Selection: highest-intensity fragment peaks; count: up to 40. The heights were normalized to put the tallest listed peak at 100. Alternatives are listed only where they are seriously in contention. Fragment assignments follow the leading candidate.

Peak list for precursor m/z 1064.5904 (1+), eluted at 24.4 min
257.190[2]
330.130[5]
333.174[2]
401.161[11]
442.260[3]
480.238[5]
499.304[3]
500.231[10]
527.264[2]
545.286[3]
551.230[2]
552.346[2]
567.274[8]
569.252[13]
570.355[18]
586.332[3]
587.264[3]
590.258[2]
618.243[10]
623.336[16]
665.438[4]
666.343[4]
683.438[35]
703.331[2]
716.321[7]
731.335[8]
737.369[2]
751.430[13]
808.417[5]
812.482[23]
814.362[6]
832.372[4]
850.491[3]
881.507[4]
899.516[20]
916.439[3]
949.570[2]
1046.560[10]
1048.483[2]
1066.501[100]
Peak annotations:
| m/z | ion |
|---|---|
| 623.336 | y5 |
| 751.430 | y6 |
| 850.491 | y7 |
| 949.570 | y8 |
| 442.260 | b4 |
| 570.355 | b5 |
| 683.438 | b6 |
| 812.482 | b7 |
| 899.516 | b8 |
| 552.346 | b5-H2O |
| 665.438 | b6-H2O |
| 881.507 | b8-H2O |
| 1046.560 | p-H2O |
Best candidate: DVVKKIESF
Estimated confidence: 99%
Modifications: none; Theoretical neutral mass: 1063.5914 Da; Explained intensity: 40%; Cleavages seen: 8 of 8; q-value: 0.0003; Protein: Peptidyl-prolyl cis-trans isomerase F, mitochondrial (PPIF, P30405); Species: Homo sapiens

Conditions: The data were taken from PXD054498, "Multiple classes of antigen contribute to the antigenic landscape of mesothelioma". Sample organism: Homo sapiens. Experimental condition: material: pleural effusion cells; clinical group: epithelioid malignant pleural mesothelioma; extract: HLA class I peptides (W6/32 immunoprecipitation). No enzymatic digestion preceded the measurement of these peptides. Acquisition was done on Bruker Daltonics timsTOF series.